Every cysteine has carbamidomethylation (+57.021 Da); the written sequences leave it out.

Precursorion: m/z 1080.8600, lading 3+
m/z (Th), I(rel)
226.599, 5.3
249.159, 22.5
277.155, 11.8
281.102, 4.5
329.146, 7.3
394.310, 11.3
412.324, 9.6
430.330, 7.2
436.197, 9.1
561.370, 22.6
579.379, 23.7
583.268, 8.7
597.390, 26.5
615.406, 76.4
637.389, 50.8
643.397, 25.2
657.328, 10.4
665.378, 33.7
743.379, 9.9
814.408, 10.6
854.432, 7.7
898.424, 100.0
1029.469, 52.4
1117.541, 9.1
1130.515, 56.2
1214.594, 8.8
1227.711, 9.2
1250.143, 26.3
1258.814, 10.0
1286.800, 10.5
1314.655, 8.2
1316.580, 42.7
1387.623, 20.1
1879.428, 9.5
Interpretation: VGAMIEAAASAGANVIGLQEAWTMPFAFCTR [90%]
Chemical formula: C143H222N38O42S3
Error: +0.5 ppm
Backbone bonds with an ion: 10 of 30
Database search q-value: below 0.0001
Residues the ladder does not order: V1-A8, S10-N14, V15-E20, P25-A27, C29-R31
Assignments:
ion	m/z
QEA internal	329.15
y3	436.20
y4	583.27
b8	743.38
b9	814.41
y7	898.42
y8	1029.47
y9	1130.52
b14	1214.59
y10	1316.58
y11	1387.62

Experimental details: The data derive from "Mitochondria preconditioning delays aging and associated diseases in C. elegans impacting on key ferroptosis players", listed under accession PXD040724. The sample was prepared from Caenorhabditis elegans. Sample details: material: whole worms; extract: tryptic digest of worm lysate. The proteins were cleaved with trypsin. Acquisition instrument: Q Exactive.